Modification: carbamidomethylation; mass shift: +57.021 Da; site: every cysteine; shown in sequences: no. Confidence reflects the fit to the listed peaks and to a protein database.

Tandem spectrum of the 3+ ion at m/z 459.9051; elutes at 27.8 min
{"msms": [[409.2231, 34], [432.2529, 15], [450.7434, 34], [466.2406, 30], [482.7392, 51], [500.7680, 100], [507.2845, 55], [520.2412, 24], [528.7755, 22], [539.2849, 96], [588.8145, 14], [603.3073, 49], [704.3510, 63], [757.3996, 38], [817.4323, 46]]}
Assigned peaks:
466.2406  y3
603.3073  y4
704.3510  y5
817.4323  y6
409.2231  y6^2
482.7392  y7^2
539.2849  y8^2
588.8145  y9^2
450.7434  y7-CH4SO^2
507.2845  y8-CH4SO^2
757.3996  b7-H2O
Peptide: NSVLM[Oxidation]ITHYQR (almost certain)
Modifications: oxidation on M5 | Formula: C59H96N18O18S | Precursor mass error: +4.6 ppm | Precursor neutral mass: 1376.693 Da | Stretches of unproven order: N1-S2, Y9-R11

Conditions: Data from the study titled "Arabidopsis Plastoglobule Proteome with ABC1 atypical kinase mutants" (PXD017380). Biological source: Arabidopsis thaliana. Peptides were generated by digestion with trypsin. For these measurements the instrument was Q Exactive.